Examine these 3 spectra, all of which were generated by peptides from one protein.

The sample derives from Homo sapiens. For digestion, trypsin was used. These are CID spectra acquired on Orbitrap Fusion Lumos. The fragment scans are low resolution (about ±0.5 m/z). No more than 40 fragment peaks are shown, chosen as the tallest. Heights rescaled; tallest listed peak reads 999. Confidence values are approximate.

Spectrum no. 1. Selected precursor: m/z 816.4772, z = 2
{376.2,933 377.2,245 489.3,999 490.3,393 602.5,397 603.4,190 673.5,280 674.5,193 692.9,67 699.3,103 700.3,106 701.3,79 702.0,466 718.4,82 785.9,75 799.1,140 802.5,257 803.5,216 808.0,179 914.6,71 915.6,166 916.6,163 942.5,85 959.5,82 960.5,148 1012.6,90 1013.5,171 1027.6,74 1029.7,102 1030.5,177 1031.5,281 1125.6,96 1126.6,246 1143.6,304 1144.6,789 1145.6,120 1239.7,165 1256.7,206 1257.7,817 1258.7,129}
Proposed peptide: ETPFELIEALLK[+229.1629]
Reliability: 99%
Peak annotations: 376.2 [y1], 377.2 [y1 13C], 489.3 [y2], 490.3 [y2 13C], 602.5 [y3], 603.4 [y3 13C], 673.5 [y4], 699.3 [b6-H2O], 802.5 [y5], 915.6 [y6], 959.5 [b8], 1012.6 [b9-H2O], 1030.5 [b9], 1125.6 [b10-H2O], 1143.6 [b10], 1256.7 [b11]

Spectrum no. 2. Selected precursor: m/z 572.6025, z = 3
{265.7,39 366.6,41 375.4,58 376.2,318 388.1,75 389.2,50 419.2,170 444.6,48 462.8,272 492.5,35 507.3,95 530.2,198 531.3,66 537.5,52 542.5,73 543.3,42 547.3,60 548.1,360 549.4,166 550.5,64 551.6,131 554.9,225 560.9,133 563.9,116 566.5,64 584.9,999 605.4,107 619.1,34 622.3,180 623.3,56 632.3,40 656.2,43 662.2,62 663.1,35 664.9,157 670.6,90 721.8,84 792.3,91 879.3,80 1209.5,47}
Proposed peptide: SSVNC[+57.0215]PFSSQDMK[+229.1629]
Reliability: 99%
Peak annotations: 376.2 [y1], 388.1 [b4], 419.2 [y5^2], 462.8 [y6^2], 507.3 [y2], 530.2 [b5-H2O], 531.3 [b5-H2O 13C], 548.1 [b5], 584.9 [y8^2], 605.4 [b11^2], 622.3 [y3], 623.3 [y3 13C], 664.9 [y9^2], 670.6 [b12^2], 721.8 [y10^2], 792.3 [b7], 879.3 [b8], 1209.5 [b11]

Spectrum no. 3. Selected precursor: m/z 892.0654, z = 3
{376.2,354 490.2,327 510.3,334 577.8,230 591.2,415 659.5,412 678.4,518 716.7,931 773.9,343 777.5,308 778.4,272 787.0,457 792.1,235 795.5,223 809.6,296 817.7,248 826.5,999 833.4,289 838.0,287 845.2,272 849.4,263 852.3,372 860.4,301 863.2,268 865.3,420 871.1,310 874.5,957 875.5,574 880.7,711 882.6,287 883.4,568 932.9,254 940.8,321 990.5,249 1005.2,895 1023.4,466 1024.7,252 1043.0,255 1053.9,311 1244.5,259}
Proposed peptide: FMC[+57.0215]EVQVEGYNYTGM[+15.9949]GNSTNK[+229.1629]
Reliability: 99%
Peak annotations: 376.2 [y1], 490.2 [y2], 577.8 [y9^2], 591.2 [y3], 659.5 [y10^2], 678.4 [y4], 716.7 [y11^2], 826.5 [y13^2], 849.4 [y6], 932.9 [b16-H2O^2], 940.8 [y15^2], 1023.4 [b8], 1053.9 [y17^2]

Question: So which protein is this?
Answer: ATP-dependent RNA helicase A (DHX9, Q08211).

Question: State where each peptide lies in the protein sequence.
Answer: FMCEVQVEGYNYTGMGNSTNK (34-54), ETPFELIEALLK (631-642), SSVNCPFSSQDMK (1025-1037).

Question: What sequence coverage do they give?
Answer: Covered residues: 46/1270 (4%).